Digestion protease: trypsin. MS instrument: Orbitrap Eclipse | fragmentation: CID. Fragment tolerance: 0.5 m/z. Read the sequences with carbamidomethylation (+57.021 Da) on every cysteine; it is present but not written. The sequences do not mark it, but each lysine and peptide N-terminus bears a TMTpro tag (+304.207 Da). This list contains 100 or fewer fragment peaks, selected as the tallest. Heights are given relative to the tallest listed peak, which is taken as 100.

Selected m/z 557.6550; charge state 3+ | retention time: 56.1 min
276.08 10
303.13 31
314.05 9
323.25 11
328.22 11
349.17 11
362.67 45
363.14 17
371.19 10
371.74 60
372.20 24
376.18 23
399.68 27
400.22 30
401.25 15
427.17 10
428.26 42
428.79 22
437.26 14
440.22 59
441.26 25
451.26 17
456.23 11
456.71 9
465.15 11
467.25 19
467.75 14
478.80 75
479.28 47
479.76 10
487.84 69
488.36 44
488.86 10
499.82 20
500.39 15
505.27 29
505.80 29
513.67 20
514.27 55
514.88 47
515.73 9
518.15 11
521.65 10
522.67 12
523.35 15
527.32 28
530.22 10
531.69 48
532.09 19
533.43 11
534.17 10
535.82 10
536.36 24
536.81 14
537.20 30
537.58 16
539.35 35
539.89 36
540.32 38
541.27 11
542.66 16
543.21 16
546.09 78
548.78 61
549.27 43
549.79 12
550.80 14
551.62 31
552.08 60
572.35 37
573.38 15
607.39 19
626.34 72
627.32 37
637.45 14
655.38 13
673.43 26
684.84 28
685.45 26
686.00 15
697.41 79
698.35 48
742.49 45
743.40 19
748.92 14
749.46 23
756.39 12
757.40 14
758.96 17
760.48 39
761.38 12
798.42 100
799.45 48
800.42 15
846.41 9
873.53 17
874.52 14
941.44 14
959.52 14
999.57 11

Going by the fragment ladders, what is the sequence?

Neutral mass 1669.943 Da (precursor m/z 557.6550, 3+).

The y-ion series, read from the C-terminus, with a start of 19.018 (water plus a proton):
y2 303.13: +284.11 = a gap, perhaps F + H, or H + M(+15.99), or Q + R
y3 440.22: +137.09 = H
y4 539.35: +99.13 = V
y5 626.34: +86.99 = S
y6 697.41: +71.07 = A
y7 798.42: +101.01 = T
Subtract the last y ion from the whole peptide (MH+): 872.53 = unidentified residues

b series | from N-terminus | start H+ (1.007):
b1 376.18: +375.17 = A with the terminal +304.21
b3 572.35: +196.17 = a gap, perhaps P + V
b4 673.43: +101.08 = T
b5 760.48: +87.05 = S
b6 873.53: +113.05 = L/I

Together the steps give A<gap 196.17>TSLTASVH<gap 284.11>, with each open stretch written as its mass. Mass does not tell L from I, so L stands for either.

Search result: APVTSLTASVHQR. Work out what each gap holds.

Gap 196.17 -> PV (196.121)
Gap 284.11 -> QR (284.160)
The whole peptide comes to 1669.944 Da, against 1669.943 measured.

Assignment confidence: high
Fragment ions: y2 303.13, y6(2+) 349.17, b1 376.18, y7(2+) 399.68, b6-18(2+) 428.26, b6(2+) 437.26, y3 440.22, y8(2+) 456.23, b7-18(2+) 478.80, b7(2+) 487.84, y9(2+) 499.82, b8-18(2+) 514.27, b8(2+) 523.35, y4 539.35, prec-18(3+) 551.62, b3 572.35, b3 iso1 573.38, y5 626.34, y5 iso1 627.32, b4-18 655.38, b4 673.43, y6 697.41, b5-18 742.49, b5-18 iso1 743.40, b12(2+) 748.92, b5 760.48, b5 iso1 761.38, y7 798.42, y7 iso1 799.45, b6 873.53